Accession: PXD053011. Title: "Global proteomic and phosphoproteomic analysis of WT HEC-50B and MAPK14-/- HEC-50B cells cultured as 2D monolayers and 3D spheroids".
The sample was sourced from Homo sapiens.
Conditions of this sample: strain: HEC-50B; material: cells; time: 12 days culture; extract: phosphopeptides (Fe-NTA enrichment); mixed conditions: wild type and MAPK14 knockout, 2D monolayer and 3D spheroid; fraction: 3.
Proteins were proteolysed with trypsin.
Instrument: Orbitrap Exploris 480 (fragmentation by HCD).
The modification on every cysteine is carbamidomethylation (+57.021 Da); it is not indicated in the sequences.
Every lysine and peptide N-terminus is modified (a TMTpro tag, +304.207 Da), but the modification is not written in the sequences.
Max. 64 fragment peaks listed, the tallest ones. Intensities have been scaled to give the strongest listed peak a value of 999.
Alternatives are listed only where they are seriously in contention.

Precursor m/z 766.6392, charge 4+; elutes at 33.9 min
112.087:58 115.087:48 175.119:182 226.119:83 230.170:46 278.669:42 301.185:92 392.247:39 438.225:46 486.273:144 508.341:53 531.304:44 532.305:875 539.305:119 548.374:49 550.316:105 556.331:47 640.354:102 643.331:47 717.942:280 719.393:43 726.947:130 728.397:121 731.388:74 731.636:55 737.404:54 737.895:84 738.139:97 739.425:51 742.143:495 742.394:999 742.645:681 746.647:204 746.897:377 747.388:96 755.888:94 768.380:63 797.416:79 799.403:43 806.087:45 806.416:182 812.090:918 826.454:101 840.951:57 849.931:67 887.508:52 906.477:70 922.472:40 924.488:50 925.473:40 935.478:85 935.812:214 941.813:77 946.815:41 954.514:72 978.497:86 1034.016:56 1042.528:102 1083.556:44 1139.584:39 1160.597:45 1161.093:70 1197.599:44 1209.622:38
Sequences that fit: {"SGT(ph)PPRQGSITSPQANEQSVTPQRR": "likely", "S(ph)GTPPRQGSITSPQANEQSVTPQRR": "unlikely", "SGTPPRQGS(ph)ITSPQANEQSVTPQRR": "unlikely"}
The peaks do not settle the modification site.
Species: Homo sapiens | Measured neutral mass: 3062.528 Da
Matched peaks (top candidate):
m/z 175.12: y(1) +R
m/z 556.33: y(4) +PQR
m/z 278.67: y(4)^2
m/z 486.27: y(8)^2
m/z 643.33: y(11)^2 +ANE
m/z 755.89: y(13)^2 +PQ
m/z 799.40: y(14)^2 +S
m/z 849.93: y(15)^2 +T
m/z 906.48: y(16)^2 +I
m/z 978.50: y(18)^2 +GS
m/z 1042.53: y(19)^2 +Q
m/z 747.39: y(20)^3 +R
m/z 812.09: y(22)^3 +PP
m/z 392.25: b(1) +S
m/z 539.31: y(4)-NH3
m/z 640.35: y(5)-NH3
m/z 739.43: y(6)-NH3
m/z 826.45: y(7)-NH3
m/z 954.51: y(8)-NH3
m/z 1083.56: y(9)-NH3
m/z 1197.60: y(10)-NH3
m/z 1034.02: y(19)-NH3^2
m/z 1160.60: y(21)-NH3^2
m/z 532.31: b(3)-H3PO4
m/z 728.40: b(12)-H3PO4^2
m/z 768.38: b(12)-H2O^2
m/z 840.95: b(14)-H3PO4^2
m/z 742.14: parent-H3PO4^4
m/z 226.12: internal PQ
m/z 112.09: immonium R-NH3
m/z 742.39: parent-H3PO4^4 13C
m/z 742.65: parent-H3PO4^4 13C2
m/z 1161.09: y(21)-NH3^2 13C